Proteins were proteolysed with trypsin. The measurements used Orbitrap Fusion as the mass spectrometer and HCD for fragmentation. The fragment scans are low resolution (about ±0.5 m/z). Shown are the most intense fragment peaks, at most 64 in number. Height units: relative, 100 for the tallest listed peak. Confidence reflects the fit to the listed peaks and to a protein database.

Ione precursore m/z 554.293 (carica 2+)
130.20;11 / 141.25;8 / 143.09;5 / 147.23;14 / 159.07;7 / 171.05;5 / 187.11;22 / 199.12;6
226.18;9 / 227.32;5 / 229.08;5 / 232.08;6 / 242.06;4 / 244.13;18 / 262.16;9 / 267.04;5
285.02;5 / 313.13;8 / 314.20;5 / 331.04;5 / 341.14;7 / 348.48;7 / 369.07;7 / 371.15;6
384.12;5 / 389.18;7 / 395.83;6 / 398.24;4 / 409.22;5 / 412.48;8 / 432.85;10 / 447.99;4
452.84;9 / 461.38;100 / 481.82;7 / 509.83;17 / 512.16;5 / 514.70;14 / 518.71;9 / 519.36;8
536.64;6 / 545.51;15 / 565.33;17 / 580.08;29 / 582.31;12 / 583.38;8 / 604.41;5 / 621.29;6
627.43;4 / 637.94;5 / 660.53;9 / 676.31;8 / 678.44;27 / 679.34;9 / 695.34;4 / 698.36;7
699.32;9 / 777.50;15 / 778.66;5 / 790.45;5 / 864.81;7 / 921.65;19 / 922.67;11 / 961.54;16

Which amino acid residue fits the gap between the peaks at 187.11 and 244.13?
Spacing 57.02 -> glycine (G), residue mass 57.02.

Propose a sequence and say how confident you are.
ADGSVIRFDK
Conf.: almost certain

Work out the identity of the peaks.
461.38 [y8++]; 678.44 [y5]; 187.11 [b2]; 921.65 [y8]; 244.13 [b3]; 509.83 [y9-H2O++]; 565.33 [y4]; 961.54 [b9]; 777.50 [y6]; 545.51 [prec-H2O++]; 147.23 [y1]; 922.67 [y8 iso1]; 130.20 [y1-NH3]; 432.85 [y7++]; 262.16 [y2]; 699.32 [b7]; 518.71 [y9++]; 679.34 [y5 iso1]; 226.18 [b3-H2O]; 313.13 [b4-H2O]; 159.07 [a2]; 409.22 [y3]; 778.66 [y6 iso1]